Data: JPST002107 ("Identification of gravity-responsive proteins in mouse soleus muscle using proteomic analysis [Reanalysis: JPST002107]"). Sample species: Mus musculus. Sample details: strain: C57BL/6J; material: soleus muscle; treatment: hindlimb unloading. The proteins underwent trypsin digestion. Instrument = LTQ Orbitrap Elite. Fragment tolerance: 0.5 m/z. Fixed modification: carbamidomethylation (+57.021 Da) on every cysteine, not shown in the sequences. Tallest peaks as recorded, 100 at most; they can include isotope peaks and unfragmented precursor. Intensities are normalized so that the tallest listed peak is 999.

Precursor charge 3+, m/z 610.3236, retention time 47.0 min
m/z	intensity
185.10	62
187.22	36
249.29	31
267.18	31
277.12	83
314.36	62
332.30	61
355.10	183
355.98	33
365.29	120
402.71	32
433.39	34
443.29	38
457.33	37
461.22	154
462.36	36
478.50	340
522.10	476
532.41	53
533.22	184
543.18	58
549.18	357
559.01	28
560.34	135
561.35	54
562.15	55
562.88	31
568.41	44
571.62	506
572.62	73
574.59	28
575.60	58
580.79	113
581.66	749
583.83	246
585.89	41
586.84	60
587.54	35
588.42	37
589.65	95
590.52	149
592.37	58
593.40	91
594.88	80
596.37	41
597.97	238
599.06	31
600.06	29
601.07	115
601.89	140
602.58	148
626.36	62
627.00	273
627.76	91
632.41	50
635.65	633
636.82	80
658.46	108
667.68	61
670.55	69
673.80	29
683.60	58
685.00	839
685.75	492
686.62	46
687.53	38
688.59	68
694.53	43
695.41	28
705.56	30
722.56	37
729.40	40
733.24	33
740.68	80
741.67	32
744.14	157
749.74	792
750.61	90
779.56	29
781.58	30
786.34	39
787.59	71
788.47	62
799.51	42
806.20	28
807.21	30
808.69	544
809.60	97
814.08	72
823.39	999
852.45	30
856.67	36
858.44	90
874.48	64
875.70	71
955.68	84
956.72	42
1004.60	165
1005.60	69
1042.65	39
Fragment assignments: [(658.46, "y6+"), (729.40, "y7+ +A"), (365.29, "y7++"), (858.44, "y8+ +E"), (955.68, "y9+ +P"), (478.50, "y9++"), (1042.65, "y10+ +S"), (522.10, "y10++"), (571.62, "y11++ +V"), (635.65, "y12++ +Q"), (685.00, "y13++ +V"), (749.74, "y14++ +E"), (823.39, "y15++ +F"), (549.18, "y15+++"), (581.66, "y16+++ +P"), (185.10, "b2+ +SP"), (332.30, "b3+ +F"), (461.22, "b4+ +E"), (560.34, "b5+ +V"), (874.48, "b8+ +QVS"), (462.36, "b4+ isotope"), (561.35, "b5+ isotope"), (956.72, "y9+ isotope")]
Ranked matches:
* SPFEVQVSPEAGAQKVR (prob. 0.99)
Modifications: none
Chemical formula: C80H129N23O26
Calculated monoisotopic mass: 1827.9479 Da
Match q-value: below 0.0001
Protein match: Filamin-C (Flnc, Q8VHX6)
Residues: 560-576
Organism: Mus musculus